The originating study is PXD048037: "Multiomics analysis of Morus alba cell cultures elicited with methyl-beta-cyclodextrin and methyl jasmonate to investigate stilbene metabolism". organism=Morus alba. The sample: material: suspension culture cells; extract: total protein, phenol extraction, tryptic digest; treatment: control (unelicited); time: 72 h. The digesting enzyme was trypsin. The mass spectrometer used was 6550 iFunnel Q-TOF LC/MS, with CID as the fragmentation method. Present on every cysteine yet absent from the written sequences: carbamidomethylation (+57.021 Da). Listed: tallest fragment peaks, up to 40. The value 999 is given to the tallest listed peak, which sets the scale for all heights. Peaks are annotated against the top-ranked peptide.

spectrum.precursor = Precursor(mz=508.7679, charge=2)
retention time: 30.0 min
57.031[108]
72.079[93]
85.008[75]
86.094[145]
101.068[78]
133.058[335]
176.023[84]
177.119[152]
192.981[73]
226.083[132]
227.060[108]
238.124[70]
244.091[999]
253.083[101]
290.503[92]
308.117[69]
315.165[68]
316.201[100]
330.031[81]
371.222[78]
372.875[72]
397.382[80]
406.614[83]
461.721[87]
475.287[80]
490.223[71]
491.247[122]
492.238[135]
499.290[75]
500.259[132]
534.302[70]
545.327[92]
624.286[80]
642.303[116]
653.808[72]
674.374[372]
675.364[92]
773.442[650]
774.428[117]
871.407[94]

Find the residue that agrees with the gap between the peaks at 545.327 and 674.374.
The separation is 129.047, consistent with glutamate (E) at residue mass 129.043.

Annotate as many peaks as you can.
545.327 -> y5, 674.374 -> y6, 773.442 -> y7, 244.091 -> b2, 642.303 -> b6, 226.083 -> b2-H2O, 315.165 -> a3, 500.259 -> prec-NH3(2+), 72.079 -> immonium V, 86.094 -> immonium L/I

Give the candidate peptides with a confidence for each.
1. DQVEAVIDK (prob. 98%)

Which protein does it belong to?
Nitrogen regulatory protein P-II-like protein (L484_018783, W9R4B9, Morus notabilis), residues 147 to 155.

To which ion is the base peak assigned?
You are looking at b2 at m/z 244.091, which corresponds to the first 2 residues (DQ), charge 1+.

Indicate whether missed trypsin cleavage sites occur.
No site was missed.